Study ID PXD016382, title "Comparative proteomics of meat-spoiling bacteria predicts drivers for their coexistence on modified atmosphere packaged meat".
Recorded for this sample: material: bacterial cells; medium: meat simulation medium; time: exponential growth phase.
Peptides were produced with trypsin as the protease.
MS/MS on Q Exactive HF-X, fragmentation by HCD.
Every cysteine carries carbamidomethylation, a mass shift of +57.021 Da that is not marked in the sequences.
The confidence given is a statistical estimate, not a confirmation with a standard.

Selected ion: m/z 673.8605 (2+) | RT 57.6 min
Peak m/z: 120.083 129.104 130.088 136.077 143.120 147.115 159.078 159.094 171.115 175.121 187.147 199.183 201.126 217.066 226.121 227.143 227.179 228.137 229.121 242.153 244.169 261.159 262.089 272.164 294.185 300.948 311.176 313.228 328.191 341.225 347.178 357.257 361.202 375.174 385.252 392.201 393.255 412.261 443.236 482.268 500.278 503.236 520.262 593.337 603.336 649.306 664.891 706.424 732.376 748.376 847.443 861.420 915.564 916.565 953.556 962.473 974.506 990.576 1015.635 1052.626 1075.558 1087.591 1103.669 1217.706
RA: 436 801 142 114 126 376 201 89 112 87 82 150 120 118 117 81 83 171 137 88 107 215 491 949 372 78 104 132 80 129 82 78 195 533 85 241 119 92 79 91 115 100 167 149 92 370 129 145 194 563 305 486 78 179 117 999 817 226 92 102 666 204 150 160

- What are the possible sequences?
  TGIIDVVEQMGGK
P(correct): 0.99

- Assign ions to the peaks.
  y1-18 at 129.104 | y1-17 at 130.088 | int GI-28 at 143.120 | y1 at 147.115 | b2 at 159.078 | int GI at 171.115 | int II-28 at 199.183 | int ID-28 at 201.126 | int II at 227.179 | int ID at 229.121 | a3 at 244.169 | y3 at 261.159 | b3 at 272.164 | int IDV at 328.191 | a4 at 357.257 | y4-17 at 375.174 | b4 at 385.252 | y4 at 392.201 | b5-18 at 482.268 | b5 at 500.278 | y5-17 at 503.236 | y5 at 520.262 | y6 at 649.306 | y7 at 748.376 | y8 at 847.443 | y9 at 962.473 | y10 at 1075.558